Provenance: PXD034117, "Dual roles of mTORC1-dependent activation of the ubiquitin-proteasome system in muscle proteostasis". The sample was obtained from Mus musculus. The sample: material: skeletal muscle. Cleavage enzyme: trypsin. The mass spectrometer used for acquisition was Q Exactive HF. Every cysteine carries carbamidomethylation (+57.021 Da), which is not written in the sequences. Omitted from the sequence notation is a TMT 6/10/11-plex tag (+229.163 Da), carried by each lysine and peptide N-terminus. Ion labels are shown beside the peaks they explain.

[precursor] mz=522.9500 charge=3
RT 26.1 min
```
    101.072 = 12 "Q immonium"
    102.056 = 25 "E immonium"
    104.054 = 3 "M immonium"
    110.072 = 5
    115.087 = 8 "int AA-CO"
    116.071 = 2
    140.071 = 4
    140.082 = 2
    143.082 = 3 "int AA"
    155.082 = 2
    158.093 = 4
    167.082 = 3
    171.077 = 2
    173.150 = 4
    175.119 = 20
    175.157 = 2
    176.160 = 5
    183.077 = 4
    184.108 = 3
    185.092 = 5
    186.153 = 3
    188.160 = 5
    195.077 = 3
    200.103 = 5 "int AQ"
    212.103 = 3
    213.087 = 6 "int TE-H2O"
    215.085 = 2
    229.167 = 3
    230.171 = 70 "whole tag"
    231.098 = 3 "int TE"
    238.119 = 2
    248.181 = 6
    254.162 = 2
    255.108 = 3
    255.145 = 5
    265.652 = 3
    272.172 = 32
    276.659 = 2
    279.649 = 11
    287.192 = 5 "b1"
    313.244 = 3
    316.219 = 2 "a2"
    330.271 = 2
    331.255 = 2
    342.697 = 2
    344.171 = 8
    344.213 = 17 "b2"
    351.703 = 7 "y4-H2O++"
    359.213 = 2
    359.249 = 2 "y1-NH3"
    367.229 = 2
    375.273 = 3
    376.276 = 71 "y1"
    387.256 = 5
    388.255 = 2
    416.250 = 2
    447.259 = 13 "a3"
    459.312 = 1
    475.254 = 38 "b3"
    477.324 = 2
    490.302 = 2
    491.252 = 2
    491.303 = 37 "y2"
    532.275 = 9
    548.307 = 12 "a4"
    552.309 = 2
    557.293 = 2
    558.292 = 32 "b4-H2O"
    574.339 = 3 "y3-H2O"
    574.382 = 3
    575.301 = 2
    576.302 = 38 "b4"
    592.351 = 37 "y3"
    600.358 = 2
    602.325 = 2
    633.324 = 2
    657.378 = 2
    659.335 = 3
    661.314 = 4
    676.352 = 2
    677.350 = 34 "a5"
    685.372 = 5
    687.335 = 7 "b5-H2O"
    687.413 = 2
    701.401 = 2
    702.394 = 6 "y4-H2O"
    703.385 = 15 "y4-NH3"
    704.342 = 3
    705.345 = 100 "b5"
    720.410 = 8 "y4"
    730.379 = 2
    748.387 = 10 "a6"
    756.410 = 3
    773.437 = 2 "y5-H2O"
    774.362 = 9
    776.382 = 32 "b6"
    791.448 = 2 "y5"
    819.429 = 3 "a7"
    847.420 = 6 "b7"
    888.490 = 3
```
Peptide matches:
  GGMTEAAQTDK, 0.90
Chemical formula: C59[13C]8H113N15[15N]2O23S
Calculated mass: 1565.8125 Da
Backbone bonds with an ion: 10 of 10
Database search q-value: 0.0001
Organism: Mus musculus